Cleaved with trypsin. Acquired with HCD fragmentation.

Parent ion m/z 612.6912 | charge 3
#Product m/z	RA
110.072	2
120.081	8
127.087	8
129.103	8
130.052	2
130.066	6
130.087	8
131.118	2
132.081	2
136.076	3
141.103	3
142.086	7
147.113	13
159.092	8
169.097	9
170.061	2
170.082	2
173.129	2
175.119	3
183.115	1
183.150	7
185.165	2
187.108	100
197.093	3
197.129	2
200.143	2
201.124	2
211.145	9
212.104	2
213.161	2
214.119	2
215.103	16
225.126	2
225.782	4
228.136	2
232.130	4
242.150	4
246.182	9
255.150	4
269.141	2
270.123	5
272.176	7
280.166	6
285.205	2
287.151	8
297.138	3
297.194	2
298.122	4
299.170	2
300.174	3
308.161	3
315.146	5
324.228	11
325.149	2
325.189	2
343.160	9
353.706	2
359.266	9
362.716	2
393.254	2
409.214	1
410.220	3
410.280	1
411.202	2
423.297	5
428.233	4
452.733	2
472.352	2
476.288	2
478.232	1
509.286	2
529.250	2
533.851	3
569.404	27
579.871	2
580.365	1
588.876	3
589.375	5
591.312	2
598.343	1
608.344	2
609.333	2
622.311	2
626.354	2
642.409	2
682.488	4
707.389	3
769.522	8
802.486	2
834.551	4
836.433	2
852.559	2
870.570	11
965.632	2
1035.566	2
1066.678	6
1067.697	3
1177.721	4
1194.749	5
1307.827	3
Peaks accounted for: 147.113 y1; 246.182 y2; 359.266 y3; 472.352 y4; 569.404 y5; 285.205 y5^2; 682.488 y6; 769.522 y7; 870.570 y8; 1066.678 y10; 533.851 y10^2; 1194.749 y11; 1307.827 y12; 215.103 b2; 343.160 b3; 129.103 y1-H2O; 130.087 y1-NH3; 852.559 y8-H2O; 965.632 y9-H2O; 1177.721 y11-NH3; 588.876 y11-H2O^2; 802.486 y14-H2O^2; 197.093 b2-H2O; 325.149 b3-H2O; 187.108 a2; 173.129 SL-CO internal; 183.115 SL-H2O internal; 183.150 LP-CO internal; 185.165 LV-CO internal; 197.129 T[Dehydrated]I internal; 201.124 SL internal; 211.145 LP internal; 212.104 QT[Dehydrated] internal; 213.161 LV internal; 228.136 VQ internal; 242.150 LQ internal; 272.176 WL-CO internal; 287.151 QW-CO internal; 300.174 WL internal; 315.146 QW internal; 324.228 LPI internal; 325.189 LQT[Dehydrated] internal; 423.297 PILV internal; 428.233 QWL internal; 159.092 imm. W; 589.375 y11-H2O^2 iso1
Peptide: DVQWLQT[Dehydrated]ITSLPILVK, probability 0.55; else DVQWLQTIT[Dehydrated]SLPILVK, probability 0.30
These differ only in where the modification sits.